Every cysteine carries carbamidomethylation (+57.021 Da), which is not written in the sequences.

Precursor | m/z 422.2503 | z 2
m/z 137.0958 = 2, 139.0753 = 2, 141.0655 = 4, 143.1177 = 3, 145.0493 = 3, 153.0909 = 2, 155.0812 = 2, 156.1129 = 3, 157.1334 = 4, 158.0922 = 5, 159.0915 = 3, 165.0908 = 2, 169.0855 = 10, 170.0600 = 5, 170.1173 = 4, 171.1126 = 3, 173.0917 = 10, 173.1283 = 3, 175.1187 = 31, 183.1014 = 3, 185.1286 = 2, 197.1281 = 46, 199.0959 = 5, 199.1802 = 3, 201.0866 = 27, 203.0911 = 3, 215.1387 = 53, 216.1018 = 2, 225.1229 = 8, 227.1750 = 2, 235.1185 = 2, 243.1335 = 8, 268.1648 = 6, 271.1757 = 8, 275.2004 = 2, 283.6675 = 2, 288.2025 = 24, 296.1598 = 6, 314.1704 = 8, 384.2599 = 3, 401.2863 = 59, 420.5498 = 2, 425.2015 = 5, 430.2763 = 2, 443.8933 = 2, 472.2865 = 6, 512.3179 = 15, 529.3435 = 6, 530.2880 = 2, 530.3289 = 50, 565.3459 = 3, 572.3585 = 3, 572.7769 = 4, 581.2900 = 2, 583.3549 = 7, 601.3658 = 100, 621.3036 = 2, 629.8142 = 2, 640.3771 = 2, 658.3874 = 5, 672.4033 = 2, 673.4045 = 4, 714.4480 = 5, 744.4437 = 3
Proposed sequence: ELAELLR
Match confidence: almost certain, 98%
Elemental formula: C37H66N10O12
Calculated mass: 842.4862 Da
Precursor mass error: -0.1 ppm
Matched intensity: 71%
Cleavages seen: 6 of 6
Precursor neutral mass: 842.486 Da
Assignments:
m/z 137.0958 = 2 ?, 139.0753 = 2 ?, 141.0655 = 4 ?, 143.1177 = 3 ?, 145.0493 = 3 ?, 153.0909 = 2 ?, 155.0812 = 2 ?, 156.1129 = 3 ?, 157.1334 = 4 LA-CO internal, 158.0922 = 5 y1-NH3, 159.0915 = 3 ?, 165.0908 = 2 ?, 169.0855 = 10 ?, 170.0600 = 5 ?, 170.1173 = 4 ?, 171.1126 = 3 ?, 173.0917 = 10 AE-CO internal, 173.1283 = 3 ?, 175.1187 = 31 y1, 183.1014 = 3 ?, 185.1286 = 2 LA internal, 197.1281 = 46 ?, 199.0959 = 5 ?, 199.1802 = 3 LL-CO internal, 201.0866 = 27 AE internal, 203.0911 = 3 ?, 215.1387 = 53 a2, 216.1018 = 2 ?, 225.1229 = 8 b2-H2O, 227.1750 = 2 LL internal, 235.1185 = 2 ?, 243.1335 = 8 b2, 268.1648 = 6 ?, 271.1757 = 8 y2-NH3, 275.2004 = 2 ?, 283.6675 = 2 ?, 288.2025 = 24 y2, 296.1598 = 6 b3-H2O, 314.1704 = 8 b3, 384.2599 = 3 y3-NH3, 401.2863 = 59 y3, 420.5498 = 2 ?, 425.2015 = 5 b4-H2O, 430.2763 = 2 ?, 443.8933 = 2 ?, 472.2865 = 6 ?, 512.3179 = 15 y4-H2O, 529.3435 = 6 ?, 530.2880 = 2 ?, 530.3289 = 50 y4, 565.3459 = 3 ?, 572.3585 = 3 ?, 572.7769 = 4 ?, 581.2900 = 2 ?, 583.3549 = 7 y5-H2O, 601.3658 = 100 y5, 621.3036 = 2 ?, 629.8142 = 2 ?, 640.3771 = 2 ?, 658.3874 = 5 ?, 672.4033 = 2 ?, 673.4045 = 4 ?, 714.4480 = 5 y6, 744.4437 = 3 ?

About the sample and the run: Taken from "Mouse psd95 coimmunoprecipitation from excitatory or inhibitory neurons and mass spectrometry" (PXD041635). Source species: Mus musculus. Enzyme: trypsin. MS/MS on LTQ, fragmentation by HCD.